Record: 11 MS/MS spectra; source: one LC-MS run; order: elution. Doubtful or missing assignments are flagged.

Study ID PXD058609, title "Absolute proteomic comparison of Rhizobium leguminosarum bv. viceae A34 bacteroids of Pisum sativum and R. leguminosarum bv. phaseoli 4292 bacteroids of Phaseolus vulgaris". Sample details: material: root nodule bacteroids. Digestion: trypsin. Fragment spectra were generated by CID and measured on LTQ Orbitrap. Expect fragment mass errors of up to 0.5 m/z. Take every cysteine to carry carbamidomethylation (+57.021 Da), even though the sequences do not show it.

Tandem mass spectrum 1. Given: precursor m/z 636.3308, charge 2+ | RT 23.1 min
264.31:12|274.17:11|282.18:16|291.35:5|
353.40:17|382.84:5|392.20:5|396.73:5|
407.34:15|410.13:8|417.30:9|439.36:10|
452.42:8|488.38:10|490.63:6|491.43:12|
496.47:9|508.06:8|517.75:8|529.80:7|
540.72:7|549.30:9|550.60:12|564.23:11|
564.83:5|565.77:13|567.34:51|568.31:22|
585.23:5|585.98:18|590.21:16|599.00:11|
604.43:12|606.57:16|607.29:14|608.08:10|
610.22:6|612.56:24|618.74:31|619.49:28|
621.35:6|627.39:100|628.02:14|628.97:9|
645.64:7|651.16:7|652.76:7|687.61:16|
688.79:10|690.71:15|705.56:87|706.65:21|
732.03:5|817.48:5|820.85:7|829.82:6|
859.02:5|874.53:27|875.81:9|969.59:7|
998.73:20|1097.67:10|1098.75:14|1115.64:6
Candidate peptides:
1. SGHVADTSSRVR [0.80]
Observed mass: 1270.647 Da
Annotated peaks:
264.31:12 <b3-H2O+>|274.17:11 <y2+>|282.18:16 <b3+>|291.35:5 <unknown>|
353.40:17 <y6++ or a4+>|382.84:5 <unknown>|392.20:5 <unknown>|396.73:5 <unknown>|
407.34:15 <unknown>|410.13:8 <unknown>|417.30:9 <unknown>|439.36:10 <unknown>|
452.42:8 <b5+>|488.38:10 <unknown>|490.63:6 <unknown>|491.43:12 <unknown>|
496.47:9 <unknown>|508.06:8 <unknown>|517.75:8 <unknown>|529.80:7 <unknown>|
540.72:7 <unknown>|549.30:9 <b6-H2O+>|550.60:12 <unknown>|564.23:11 <unknown>|
564.83:5 <unknown>|565.77:13 <unknown>|567.34:51 <b6+>|568.31:22 <b6+ isotope>|
585.23:5 <unknown>|585.98:18 <unknown>|590.21:16 <unknown>|599.00:11 <unknown>|
604.43:12 <y5+>|606.57:16 <unknown>|607.29:14 <unknown>|608.08:10 <unknown>|
610.22:6 <unknown>|612.56:24 <unknown>|618.74:31 <unknown>|619.49:28 <unknown>|
621.35:6 <unknown>|627.39:100 <parent-H2O++>|628.02:14 <unknown>|628.97:9 <unknown>|
645.64:7 <unknown>|651.16:7 <unknown>|652.76:7 <unknown>|687.61:16 <unknown>|
688.79:10 <unknown>|690.71:15 <unknown>|705.56:87 <y6+>|706.65:21 <y6+ isotope>|
732.03:5 <unknown>|817.48:5 <unknown>|820.85:7 <unknown>|829.82:6 <unknown>|
859.02:5 <unknown>|874.53:27 <y8-NH3+>|875.81:9 <unknown>|969.59:7 <unknown>|
998.73:20 <b10+>|1097.67:10 <b11+>|1098.75:14 <unknown>|1115.64:6 <unknown>

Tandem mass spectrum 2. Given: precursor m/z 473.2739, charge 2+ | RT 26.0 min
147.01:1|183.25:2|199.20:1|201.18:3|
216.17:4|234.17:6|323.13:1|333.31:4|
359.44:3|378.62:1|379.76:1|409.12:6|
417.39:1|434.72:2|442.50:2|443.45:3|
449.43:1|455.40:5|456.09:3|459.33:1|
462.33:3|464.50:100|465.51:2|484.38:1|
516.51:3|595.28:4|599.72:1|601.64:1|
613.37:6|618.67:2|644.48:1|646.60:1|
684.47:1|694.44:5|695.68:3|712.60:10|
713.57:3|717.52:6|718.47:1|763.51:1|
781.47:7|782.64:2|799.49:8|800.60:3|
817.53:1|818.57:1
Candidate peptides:
1. EVVREVSK [0.99]
Mods: none
Elemental formula: C40H72N12O14
Observed mass: 944.533 Da
Annotated peaks:
147.01:1 <unknown>|183.25:2 <unknown>|199.20:1 <unknown>|201.18:3 <a2+>|
216.17:4 <y2-H2O+>|234.17:6 <y2+>|323.13:1 <unknown>|333.31:4 <y3+>|
359.44:3 <y6++>|378.62:1 <unknown>|379.76:1 <unknown>|409.12:6 <unknown>|
417.39:1 <unknown>|434.72:2 <unknown>|442.50:2 <unknown>|443.45:3 <unknown>|
449.43:1 <unknown>|455.40:5 <unknown>|456.09:3 <unknown>|459.33:1 <unknown>|
462.33:3 <y4+>|464.50:100 <parent-H2O++>|465.51:2 <unknown>|484.38:1 <unknown>|
516.51:3 <unknown>|595.28:4 <unknown>|599.72:1 <unknown>|601.64:1 <unknown>|
613.37:6 <b5+>|618.67:2 <unknown>|644.48:1 <unknown>|646.60:1 <unknown>|
684.47:1 <unknown>|694.44:5 <b6-H2O+>|695.68:3 <unknown>|712.60:10 <b6+>|
713.57:3 <b6+ isotope>|717.52:6 <y6+>|718.47:1 <y6+ isotope>|763.51:1 <unknown>|
781.47:7 <b7-H2O+>|782.64:2 <b7-H2O+ isotope>|799.49:8 <b7+>|800.60:3 <b7+ isotope>|
817.53:1 <unknown>|818.57:1 <unknown>

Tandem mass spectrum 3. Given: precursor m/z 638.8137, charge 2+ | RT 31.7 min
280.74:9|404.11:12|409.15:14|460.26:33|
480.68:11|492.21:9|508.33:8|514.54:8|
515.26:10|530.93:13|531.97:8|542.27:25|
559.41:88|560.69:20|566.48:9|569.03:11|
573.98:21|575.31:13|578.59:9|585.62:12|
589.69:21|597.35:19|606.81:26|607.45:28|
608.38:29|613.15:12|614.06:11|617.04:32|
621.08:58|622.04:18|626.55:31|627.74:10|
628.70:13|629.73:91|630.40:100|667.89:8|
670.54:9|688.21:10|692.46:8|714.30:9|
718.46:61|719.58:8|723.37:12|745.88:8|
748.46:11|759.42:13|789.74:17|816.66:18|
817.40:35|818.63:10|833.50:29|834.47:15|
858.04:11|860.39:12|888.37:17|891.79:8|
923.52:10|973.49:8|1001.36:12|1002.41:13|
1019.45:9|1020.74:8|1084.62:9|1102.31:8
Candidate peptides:
1. RTGEDEEALTR [0.99]
Mods: none
Elemental formula: C50H85N17O22
Observed mass: 1275.613 Da
Annotated peaks:
280.74:9 <unknown>|404.11:12 <unknown>|409.15:14 <unknown>|460.26:33 <y4+>|
480.68:11 <unknown>|492.21:9 <unknown>|508.33:8 <unknown>|514.54:8 <unknown>|
515.26:10 <unknown>|530.93:13 <unknown>|531.97:8 <unknown>|542.27:25 <b5-NH3+>|
559.41:88 <b5+>|560.69:20 <unknown>|566.48:9 <unknown>|569.03:11 <unknown>|
573.98:21 <unknown>|575.31:13 <unknown>|578.59:9 <unknown>|585.62:12 <unknown>|
589.69:21 <unknown>|597.35:19 <unknown>|606.81:26 <unknown>|607.45:28 <unknown>|
608.38:29 <unknown>|613.15:12 <unknown>|614.06:11 <unknown>|617.04:32 <unknown>|
621.08:58 <unknown>|622.04:18 <unknown>|626.55:31 <unknown>|627.74:10 <unknown>|
628.70:13 <unknown>|629.73:91 <parent-H2O++>|630.40:100 <unknown>|667.89:8 <unknown>|
670.54:9 <unknown>|688.21:10 <b6+>|692.46:8 <unknown>|714.30:9 <unknown>|
718.46:61 <y6+>|719.58:8 <y6+ isotope>|723.37:12 <unknown>|745.88:8 <unknown>|
748.46:11 <unknown>|759.42:13 <unknown>|789.74:17 <unknown>|816.66:18 <unknown>|
817.40:35 <b7+>|818.63:10 <unknown>|833.50:29 <y7+>|834.47:15 <y7+ isotope>|
858.04:11 <unknown>|860.39:12 <unknown>|888.37:17 <b8+>|891.79:8 <unknown>|
923.52:10 <unknown>|973.49:8 <a9+>|1001.36:12 <unknown>|1002.41:13 <unknown>|
1019.45:9 <y9+>|1020.74:8 <unknown>|1084.62:9 <b10-H2O+>|1102.31:8 <unknown>

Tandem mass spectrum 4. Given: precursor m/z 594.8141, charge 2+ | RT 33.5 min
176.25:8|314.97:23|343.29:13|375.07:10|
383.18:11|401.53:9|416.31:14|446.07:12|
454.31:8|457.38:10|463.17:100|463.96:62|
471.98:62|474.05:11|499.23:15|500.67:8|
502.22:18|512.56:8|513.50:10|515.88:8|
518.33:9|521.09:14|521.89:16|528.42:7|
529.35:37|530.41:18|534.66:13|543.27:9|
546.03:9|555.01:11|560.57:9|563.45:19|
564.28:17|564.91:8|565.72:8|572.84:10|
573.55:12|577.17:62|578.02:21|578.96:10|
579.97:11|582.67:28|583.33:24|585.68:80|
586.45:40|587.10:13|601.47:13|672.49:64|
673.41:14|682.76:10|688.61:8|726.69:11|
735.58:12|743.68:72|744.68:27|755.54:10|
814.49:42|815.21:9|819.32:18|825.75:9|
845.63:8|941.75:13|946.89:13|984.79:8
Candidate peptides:
1. MDQAAAANLKR [0.99]
Mods: none
Elemental formula: C48H85N17O16S
Observed mass: 1187.614 Da
Annotated peaks:
176.25:8 <unknown>|314.97:23 <unknown>|343.29:13 <unknown>|375.07:10 <b3+>|
383.18:11 <unknown>|401.53:9 <unknown>|416.31:14 <y3+>|446.07:12 <unknown>|
454.31:8 <unknown>|457.38:10 <unknown>|463.17:100 <unknown>|463.96:62 <unknown>|
471.98:62 <y9++>|474.05:11 <unknown>|499.23:15 <b5-H2O+>|500.67:8 <unknown>|
502.22:18 <unknown>|512.56:8 <unknown>|513.50:10 <unknown>|515.88:8 <unknown>|
518.33:9 <unknown>|521.09:14 <unknown>|521.89:16 <unknown>|528.42:7 <unknown>|
529.35:37 <y10++>|530.41:18 <y4+>|534.66:13 <unknown>|543.27:9 <unknown>|
546.03:9 <unknown>|555.01:11 <unknown>|560.57:9 <unknown>|563.45:19 <unknown>|
564.28:17 <unknown>|564.91:8 <unknown>|565.72:8 <unknown>|572.84:10 <unknown>|
573.55:12 <unknown>|577.17:62 <unknown>|578.02:21 <unknown>|578.96:10 <unknown>|
579.97:11 <unknown>|582.67:28 <unknown>|583.33:24 <unknown>|585.68:80 <parent-H2O++>|
586.45:40 <unknown>|587.10:13 <unknown>|601.47:13 <y5+>|672.49:64 <y6+>|
673.41:14 <y6+ isotope>|682.76:10 <unknown>|688.61:8 <unknown>|726.69:11 <unknown>|
735.58:12 <unknown>|743.68:72 <y7+>|744.68:27 <y7+ isotope>|755.54:10 <unknown>|
814.49:42 <y8+>|815.21:9 <unknown>|819.32:18 <unknown>|825.75:9 <unknown>|
845.63:8 <unknown>|941.75:13 <unknown>|946.89:13 <unknown>|984.79:8 <unknown>

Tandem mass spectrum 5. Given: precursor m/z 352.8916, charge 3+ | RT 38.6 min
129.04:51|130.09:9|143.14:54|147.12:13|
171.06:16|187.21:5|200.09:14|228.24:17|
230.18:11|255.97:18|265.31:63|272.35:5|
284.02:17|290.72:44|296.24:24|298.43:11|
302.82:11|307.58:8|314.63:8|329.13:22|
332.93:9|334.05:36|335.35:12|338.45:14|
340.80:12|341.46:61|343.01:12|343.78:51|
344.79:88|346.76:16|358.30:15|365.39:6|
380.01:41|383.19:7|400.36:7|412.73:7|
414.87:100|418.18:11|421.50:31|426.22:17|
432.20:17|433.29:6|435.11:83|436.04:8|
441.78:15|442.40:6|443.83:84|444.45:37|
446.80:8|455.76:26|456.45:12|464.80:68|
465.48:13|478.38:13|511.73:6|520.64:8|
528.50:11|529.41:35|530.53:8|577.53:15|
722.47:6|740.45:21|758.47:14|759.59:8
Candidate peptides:
1. GLKTKPWVK [0.90]
Mods: none
Elemental formula: C51H85N13O11
Observed mass: 1055.653 Da
Annotated peaks:
129.04:51 <y1-H2O+>|130.09:9 <unknown>|143.14:54 <a2+>|147.12:13 <y1+>|
171.06:16 <b2+>|187.21:5 <unknown>|200.09:14 <unknown>|228.24:17 <y2-H2O+>|
230.18:11 <unknown>|255.97:18 <unknown>|265.31:63 <y4++>|272.35:5 <unknown>|
284.02:17 <unknown>|290.72:44 <unknown>|296.24:24 <unknown>|298.43:11 <unknown>|
302.82:11 <unknown>|307.58:8 <unknown>|314.63:8 <unknown>|329.13:22 <y5++>|
332.93:9 <unknown>|334.05:36 <y8+++>|335.35:12 <unknown>|338.45:14 <unknown>|
340.80:12 <unknown>|341.46:61 <unknown>|343.01:12 <unknown>|343.78:51 <unknown>|
344.79:88 <unknown>|346.76:16 <unknown>|358.30:15 <unknown>|365.39:6 <unknown>|
380.01:41 <y6++>|383.19:7 <b4-NH3+>|400.36:7 <b4+>|412.73:7 <unknown>|
414.87:100 <unknown>|418.18:11 <unknown>|421.50:31 <unknown>|426.22:17 <unknown>|
432.20:17 <y3+>|433.29:6 <y3+ isotope>|435.11:83 <unknown>|436.04:8 <unknown>|
441.78:15 <unknown>|442.40:6 <unknown>|443.83:84 <y7++>|444.45:37 <unknown>|
446.80:8 <b8-H2O++>|455.76:26 <b8++>|456.45:12 <unknown>|464.80:68 <unknown>|
465.48:13 <unknown>|478.38:13 <unknown>|511.73:6 <unknown>|520.64:8 <unknown>|
528.50:11 <b5+>|529.41:35 <y4+>|530.53:8 <y4+ isotope>|577.53:15 <unknown>|
722.47:6 <unknown>|740.45:21 <unknown>|758.47:14 <y6+>|759.59:8 <y6+ isotope>

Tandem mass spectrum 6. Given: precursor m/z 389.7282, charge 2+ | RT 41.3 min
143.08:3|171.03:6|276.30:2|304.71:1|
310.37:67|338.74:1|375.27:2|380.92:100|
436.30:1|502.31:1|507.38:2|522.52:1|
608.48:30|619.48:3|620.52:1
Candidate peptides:
1. AVTAAFAK [0.80]
Observed mass: 777.442 Da
Annotated peaks:
143.08:3 <a2+>|171.03:6 <b2+>|276.30:2 <unknown>|304.71:1 <unknown>|
310.37:67 <unknown>|338.74:1 <unknown>|375.27:2 <unknown>|380.92:100 <parent-H2O++>|
436.30:1 <unknown>|502.31:1 <unknown>|507.38:2 <unknown>|522.52:1 <unknown>|
608.48:30 <y6+>|619.48:3 <unknown>|620.52:1 <unknown>

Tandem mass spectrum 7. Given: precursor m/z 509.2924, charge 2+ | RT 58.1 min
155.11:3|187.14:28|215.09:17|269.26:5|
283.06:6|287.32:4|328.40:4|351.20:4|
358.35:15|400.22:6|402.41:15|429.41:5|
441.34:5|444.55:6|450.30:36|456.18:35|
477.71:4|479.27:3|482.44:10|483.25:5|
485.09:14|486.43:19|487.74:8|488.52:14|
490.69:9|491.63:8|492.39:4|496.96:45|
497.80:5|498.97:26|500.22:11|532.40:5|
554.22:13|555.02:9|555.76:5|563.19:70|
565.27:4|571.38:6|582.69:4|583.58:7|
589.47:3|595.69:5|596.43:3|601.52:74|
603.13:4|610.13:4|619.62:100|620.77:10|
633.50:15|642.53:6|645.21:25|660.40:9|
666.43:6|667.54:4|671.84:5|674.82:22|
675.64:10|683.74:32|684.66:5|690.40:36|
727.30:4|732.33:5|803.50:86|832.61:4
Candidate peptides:
1. TIIGFGAPNK [0.90]
Mods: none
Elemental formula: C47H76N12O13
Observed mass: 1016.570 Da
Annotated peaks:
155.11:3 <unknown>|187.14:28 <a2+>|215.09:17 <b2+>|269.26:5 <unknown>|
283.06:6 <unknown>|287.32:4 <unknown>|328.40:4 <b3+>|351.20:4 <unknown>|
358.35:15 <y3+>|400.22:6 <unknown>|402.41:15 <y8++>|429.41:5 <y4+>|
441.34:5 <unknown>|444.55:6 <unknown>|450.30:36 <unknown>|456.18:35 <unknown>|
477.71:4 <unknown>|479.27:3 <unknown>|482.44:10 <unknown>|483.25:5 <unknown>|
485.09:14 <unknown>|486.43:19 <y5+>|487.74:8 <unknown>|488.52:14 <unknown>|
490.69:9 <unknown>|491.63:8 <unknown>|492.39:4 <unknown>|496.96:45 <unknown>|
497.80:5 <unknown>|498.97:26 <unknown>|500.22:11 <unknown>|532.40:5 <b5+>|
554.22:13 <unknown>|555.02:9 <unknown>|555.76:5 <unknown>|563.19:70 <unknown>|
565.27:4 <unknown>|571.38:6 <b6-H2O+>|582.69:4 <unknown>|583.58:7 <unknown>|
589.47:3 <b6+>|595.69:5 <unknown>|596.43:3 <unknown>|601.52:74 <unknown>|
603.13:4 <unknown>|610.13:4 <unknown>|619.62:100 <unknown>|620.77:10 <unknown>|
633.50:15 <y6+>|642.53:6 <b7-H2O+>|645.21:25 <unknown>|660.40:9 <b7+>|
666.43:6 <unknown>|667.54:4 <unknown>|671.84:5 <unknown>|674.82:22 <unknown>|
675.64:10 <unknown>|683.74:32 <unknown>|684.66:5 <unknown>|690.40:36 <y7+>|
727.30:4 <unknown>|732.33:5 <unknown>|803.50:86 <y8+>|832.61:4 <unknown>

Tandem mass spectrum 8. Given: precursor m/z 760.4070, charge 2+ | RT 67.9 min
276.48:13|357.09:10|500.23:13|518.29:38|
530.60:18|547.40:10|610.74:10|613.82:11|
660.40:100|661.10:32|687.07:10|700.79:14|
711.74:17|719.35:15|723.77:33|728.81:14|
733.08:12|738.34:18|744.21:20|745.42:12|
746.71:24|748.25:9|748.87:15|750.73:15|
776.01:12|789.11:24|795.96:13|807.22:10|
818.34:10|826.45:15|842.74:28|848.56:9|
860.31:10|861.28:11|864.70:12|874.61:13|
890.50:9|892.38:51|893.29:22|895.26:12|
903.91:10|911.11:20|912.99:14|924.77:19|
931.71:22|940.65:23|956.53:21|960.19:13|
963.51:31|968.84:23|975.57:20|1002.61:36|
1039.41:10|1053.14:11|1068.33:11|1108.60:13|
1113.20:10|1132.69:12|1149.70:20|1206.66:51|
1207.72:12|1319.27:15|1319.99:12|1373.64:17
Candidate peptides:
1. TVLGGEAQFVELEK [0.99]
Mods: none
Elemental formula: C68H110N16O23
Observed mass: 1518.799 Da
Annotated peaks:
276.48:13 <unknown>|357.09:10 <unknown>|500.23:13 <y4-H2O+>|518.29:38 <y4+>|
530.60:18 <unknown>|547.40:10 <unknown>|610.74:10 <unknown>|613.82:11 <unknown>|
660.40:100 <y12++>|661.10:32 <unknown>|687.07:10 <unknown>|700.79:14 <unknown>|
711.74:17 <unknown>|719.35:15 <unknown>|723.77:33 <unknown>|728.81:14 <unknown>|
733.08:12 <unknown>|738.34:18 <b8-H2O+>|744.21:20 <unknown>|745.42:12 <unknown>|
746.71:24 <unknown>|748.25:9 <unknown>|748.87:15 <unknown>|750.73:15 <unknown>|
776.01:12 <unknown>|789.11:24 <unknown>|795.96:13 <unknown>|807.22:10 <unknown>|
818.34:10 <unknown>|826.45:15 <unknown>|842.74:28 <unknown>|848.56:9 <unknown>|
860.31:10 <unknown>|861.28:11 <unknown>|864.70:12 <unknown>|874.61:13 <unknown>|
890.50:9 <unknown>|892.38:51 <y7+>|893.29:22 <y7+ isotope>|895.26:12 <unknown>|
903.91:10 <unknown>|911.11:20 <unknown>|912.99:14 <unknown>|924.77:19 <unknown>|
931.71:22 <unknown>|940.65:23 <unknown>|956.53:21 <unknown>|960.19:13 <unknown>|
963.51:31 <y8+>|968.84:23 <unknown>|975.57:20 <unknown>|1002.61:36 <b10+>|
1039.41:10 <unknown>|1053.14:11 <unknown>|1068.33:11 <unknown>|1108.60:13 <unknown>|
1113.20:10 <unknown>|1132.69:12 <unknown>|1149.70:20 <y10+>|1206.66:51 <y11+>|
1207.72:12 <y11+ isotope>|1319.27:15 <unknown>|1319.99:12 <unknown>|1373.64:17 <b13+>

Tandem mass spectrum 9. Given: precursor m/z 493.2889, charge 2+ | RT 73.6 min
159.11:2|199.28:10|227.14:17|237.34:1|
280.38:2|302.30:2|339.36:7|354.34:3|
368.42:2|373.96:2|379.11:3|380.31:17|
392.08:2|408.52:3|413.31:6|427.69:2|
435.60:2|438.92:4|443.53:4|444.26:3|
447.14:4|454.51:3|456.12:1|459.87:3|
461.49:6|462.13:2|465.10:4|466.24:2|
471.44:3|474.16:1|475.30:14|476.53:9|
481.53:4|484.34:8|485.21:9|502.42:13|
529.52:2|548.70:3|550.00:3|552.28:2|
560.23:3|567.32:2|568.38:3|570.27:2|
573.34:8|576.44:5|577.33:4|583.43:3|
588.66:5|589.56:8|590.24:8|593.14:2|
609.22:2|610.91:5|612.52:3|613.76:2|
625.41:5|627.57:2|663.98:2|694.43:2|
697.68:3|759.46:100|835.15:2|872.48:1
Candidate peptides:
1. LIWAPVMR [0.70]
Observed mass: 984.563 Da
Annotated peaks:
159.11:2 <unknown>|199.28:10 <a2+>|227.14:17 <b2+>|237.34:1 <unknown>|
280.38:2 <unknown>|302.30:2 <unknown>|339.36:7 <unknown>|354.34:3 <unknown>|
368.42:2 <unknown>|373.96:2 <unknown>|379.11:3 <unknown>|380.31:17 <y6++>|
392.08:2 <unknown>|408.52:3 <unknown>|413.31:6 <b3+>|427.69:2 <unknown>|
435.60:2 <unknown>|438.92:4 <unknown>|443.53:4 <unknown>|444.26:3 <unknown>|
447.14:4 <unknown>|454.51:3 <unknown>|456.12:1 <unknown>|459.87:3 <unknown>|
461.49:6 <unknown>|462.13:2 <unknown>|465.10:4 <unknown>|466.24:2 <unknown>|
471.44:3 <unknown>|474.16:1 <unknown>|475.30:14 <unknown>|476.53:9 <unknown>|
481.53:4 <unknown>|484.34:8 <unknown>|485.21:9 <unknown>|502.42:13 <y4+>|
529.52:2 <unknown>|548.70:3 <unknown>|550.00:3 <unknown>|552.28:2 <unknown>|
560.23:3 <unknown>|567.32:2 <unknown>|568.38:3 <unknown>|570.27:2 <unknown>|
573.34:8 <y5+>|576.44:5 <unknown>|577.33:4 <unknown>|583.43:3 <unknown>|
588.66:5 <unknown>|589.56:8 <unknown>|590.24:8 <unknown>|593.14:2 <unknown>|
609.22:2 <unknown>|610.91:5 <unknown>|612.52:3 <unknown>|613.76:2 <unknown>|
625.41:5 <unknown>|627.57:2 <unknown>|663.98:2 <unknown>|694.43:2 <unknown>|
697.68:3 <unknown>|759.46:100 <y6+>|835.15:2 <unknown>|872.48:1 <unknown>

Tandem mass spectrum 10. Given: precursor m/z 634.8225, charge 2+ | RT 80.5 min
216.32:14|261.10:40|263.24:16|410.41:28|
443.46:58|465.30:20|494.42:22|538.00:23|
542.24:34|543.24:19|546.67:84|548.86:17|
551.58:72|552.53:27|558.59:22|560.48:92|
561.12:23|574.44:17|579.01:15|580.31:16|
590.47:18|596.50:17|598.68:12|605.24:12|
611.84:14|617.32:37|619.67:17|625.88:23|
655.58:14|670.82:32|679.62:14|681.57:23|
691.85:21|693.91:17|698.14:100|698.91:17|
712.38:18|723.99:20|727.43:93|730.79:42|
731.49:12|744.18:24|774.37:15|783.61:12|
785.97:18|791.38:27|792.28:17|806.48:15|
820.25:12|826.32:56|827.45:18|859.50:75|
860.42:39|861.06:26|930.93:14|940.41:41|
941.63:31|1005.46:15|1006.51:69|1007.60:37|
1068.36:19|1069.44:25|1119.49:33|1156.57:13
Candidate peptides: unidentified
Observed mass: 1267.630 Da

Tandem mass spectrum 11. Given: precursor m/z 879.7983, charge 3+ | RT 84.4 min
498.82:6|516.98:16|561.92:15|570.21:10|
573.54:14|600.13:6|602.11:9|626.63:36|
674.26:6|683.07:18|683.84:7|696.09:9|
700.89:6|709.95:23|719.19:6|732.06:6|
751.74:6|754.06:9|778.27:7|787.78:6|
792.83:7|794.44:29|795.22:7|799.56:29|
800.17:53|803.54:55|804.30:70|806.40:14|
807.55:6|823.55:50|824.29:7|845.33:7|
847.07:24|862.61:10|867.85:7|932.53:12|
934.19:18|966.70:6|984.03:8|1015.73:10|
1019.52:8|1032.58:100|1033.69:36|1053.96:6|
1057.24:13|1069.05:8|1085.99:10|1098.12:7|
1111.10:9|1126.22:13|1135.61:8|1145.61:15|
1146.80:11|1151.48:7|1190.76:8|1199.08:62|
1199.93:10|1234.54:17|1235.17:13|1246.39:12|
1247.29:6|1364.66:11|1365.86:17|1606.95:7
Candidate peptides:
1. VAAPEGFFIREFKLPEGFAPTADK [0.99]
Mods: none
Elemental formula: C125H185N29O34
Observed mass: 2636.373 Da
Annotated peaks:
498.82:6 <unknown>|516.98:16 <y10++>|561.92:15 <unknown>|570.21:10 <unknown>|
573.54:14 <y11++>|600.13:6 <unknown>|602.11:9 <y6+>|626.63:36 <unknown>|
674.26:6 <unknown>|683.07:18 <b12++>|683.84:7 <unknown>|696.09:9 <unknown>|
700.89:6 <unknown>|709.95:23 <unknown>|719.19:6 <unknown>|732.06:6 <unknown>|
751.74:6 <unknown>|754.06:9 <unknown>|778.27:7 <unknown>|787.78:6 <unknown>|
792.83:7 <unknown>|794.44:29 <b14-H2O++>|795.22:7 <unknown>|799.56:29 <y21+++>|
800.17:53 <unknown>|803.54:55 <b14++>|804.30:70 <unknown>|806.40:14 <y8+>|
807.55:6 <y8+ isotope>|823.55:50 <y22+++>|824.29:7 <unknown>|845.33:7 <unknown>|
847.07:24 <y23+++>|862.61:10 <unknown>|867.85:7 <unknown>|932.53:12 <b9+>|
934.19:18 <unknown>|966.70:6 <unknown>|984.03:8 <unknown>|1015.73:10 <unknown>|
1019.52:8 <unknown>|1032.58:100 <y10+>|1033.69:36 <y10+ isotope>|1053.96:6 <b19++>|
1057.24:13 <y18++>|1069.05:8 <unknown>|1085.99:10 <y19++>|1098.12:7 <unknown>|
1111.10:9 <unknown>|1126.22:13 <unknown>|1135.61:8 <unknown>|1145.61:15 <y11+>|
1146.80:11 <y11+ isotope>|1151.48:7 <unknown>|1190.76:8 <unknown>|1199.08:62 <y21++>|
1199.93:10 <unknown>|1234.54:17 <y22++>|1235.17:13 <unknown>|1246.39:12 <b23++>|
1247.29:6 <unknown>|1364.66:11 <b12+>|1365.86:17 <unknown>|1606.95:7 <unknown>